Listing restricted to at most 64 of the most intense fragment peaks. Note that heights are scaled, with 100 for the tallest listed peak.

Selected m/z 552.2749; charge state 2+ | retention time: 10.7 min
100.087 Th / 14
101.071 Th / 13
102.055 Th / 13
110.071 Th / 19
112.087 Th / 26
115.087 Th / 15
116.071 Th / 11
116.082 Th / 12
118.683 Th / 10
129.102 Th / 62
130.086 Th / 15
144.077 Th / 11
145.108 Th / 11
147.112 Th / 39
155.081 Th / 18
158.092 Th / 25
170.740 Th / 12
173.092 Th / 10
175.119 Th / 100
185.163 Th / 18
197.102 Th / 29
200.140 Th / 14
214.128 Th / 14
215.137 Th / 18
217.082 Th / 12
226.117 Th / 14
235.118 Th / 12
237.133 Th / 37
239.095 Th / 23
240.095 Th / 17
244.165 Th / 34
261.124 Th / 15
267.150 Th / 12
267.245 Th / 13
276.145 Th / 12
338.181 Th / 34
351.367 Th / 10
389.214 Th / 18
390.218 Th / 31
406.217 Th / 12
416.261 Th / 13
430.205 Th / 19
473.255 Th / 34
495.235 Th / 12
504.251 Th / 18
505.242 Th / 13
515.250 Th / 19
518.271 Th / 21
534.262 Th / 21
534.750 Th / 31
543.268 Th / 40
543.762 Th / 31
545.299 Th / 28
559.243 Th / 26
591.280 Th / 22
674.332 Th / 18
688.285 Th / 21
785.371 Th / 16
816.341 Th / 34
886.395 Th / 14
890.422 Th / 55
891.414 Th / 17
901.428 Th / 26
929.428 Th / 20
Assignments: 101.071 Imm-Q | 102.055 Imm-E | 112.087 Imm-R-NH3 | 158.092 y(1)-NH3 | 175.119 y(1) | 197.102 b(2)-NH3 | 214.128 b(2) | 416.261 y(3) | 430.205 b(4) | 515.250 y(8)-NH3 2+ | 543.268 p-H2O 2+ | 543.762 p-NH3 2+ | 545.299 y(4) | 559.243 b(5) | 674.332 y(5) | 688.285 b(6) | 785.371 y(6)-H2O | 816.341 b(7) | 890.422 y(7) | 901.428 a(8) | 929.428 b(8)
Interpretation: GRSEEEQLR
Assignment confidence: 99%
Runners-up: none
Elemental formula: C43H74N16O18
Calculated monoisotopic mass: 1102.5367 Da
Share of listed intensity explained: 42%
From protein: Uncharacterized protein (AXG93_4324s1560, A0A176VZZ3)
Neutral mass: 1102.535 Da

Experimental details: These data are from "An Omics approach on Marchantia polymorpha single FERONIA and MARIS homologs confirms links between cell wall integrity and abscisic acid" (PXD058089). Species: Marchantia polymorpha. Sample conditions: run type: fraction series; material: thallus with rhizoids; pooled conditions: Tak-1, Tak-2, Mpfer-1, Mpmri-1; extract: strong cation exchange fractionation; fraction: SCX fraction 7. Digestion enzyme: trypsin. Setup: Q Exactive Plus, HCD.